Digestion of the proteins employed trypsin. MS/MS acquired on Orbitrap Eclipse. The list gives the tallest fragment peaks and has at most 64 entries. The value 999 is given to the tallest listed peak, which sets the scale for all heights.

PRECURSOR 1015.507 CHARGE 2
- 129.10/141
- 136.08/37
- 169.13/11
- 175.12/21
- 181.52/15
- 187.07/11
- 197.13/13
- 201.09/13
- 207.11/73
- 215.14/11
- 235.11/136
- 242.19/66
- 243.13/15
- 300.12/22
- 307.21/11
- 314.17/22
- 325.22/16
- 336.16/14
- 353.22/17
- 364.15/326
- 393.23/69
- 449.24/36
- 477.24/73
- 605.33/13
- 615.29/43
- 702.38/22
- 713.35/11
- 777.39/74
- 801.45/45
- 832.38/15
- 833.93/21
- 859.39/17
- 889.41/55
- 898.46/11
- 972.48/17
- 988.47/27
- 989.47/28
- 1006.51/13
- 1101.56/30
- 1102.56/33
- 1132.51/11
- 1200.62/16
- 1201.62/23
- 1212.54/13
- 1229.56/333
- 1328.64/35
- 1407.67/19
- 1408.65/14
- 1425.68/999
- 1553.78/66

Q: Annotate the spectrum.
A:
m/z 175.12: y1
m/z 393.23: y3
m/z 859.39: y7
m/z 972.48: y8
m/z 1132.51: y9
m/z 1229.56: y10
m/z 615.29: y10 2+
m/z 1328.64: y11
m/z 1425.68: y12
m/z 713.35: y12 2+
m/z 1553.78: y13
m/z 777.39: y13 2+
m/z 833.93: y14 2+
m/z 898.46: y15 2+
m/z 235.11: b2
m/z 364.15: b3
m/z 477.24: b4
m/z 605.33: b5
m/z 702.38: b6
m/z 801.45: b7
m/z 1212.54: y10-NH3
m/z 1407.67: y12-H2O
m/z 1408.65: y12-NH3
m/z 207.11: a2
m/z 336.16: a3
m/z 449.24: a4
m/z 1006.51: precursor-H2O 2+
m/z 169.13: internal PV-CO
m/z 187.07: internal DA
m/z 197.13: internal PV
m/z 201.09: internal AE
m/z 215.14: internal LT
m/z 242.19: internal LK
m/z 243.13: internal EL
m/z 314.17: internal AEL
m/z 325.22: internal KPV
m/z 136.08: imm(Y)

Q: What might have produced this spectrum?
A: {"YAELKPVPC[+57.0215]LTYSDAFR": "99%"}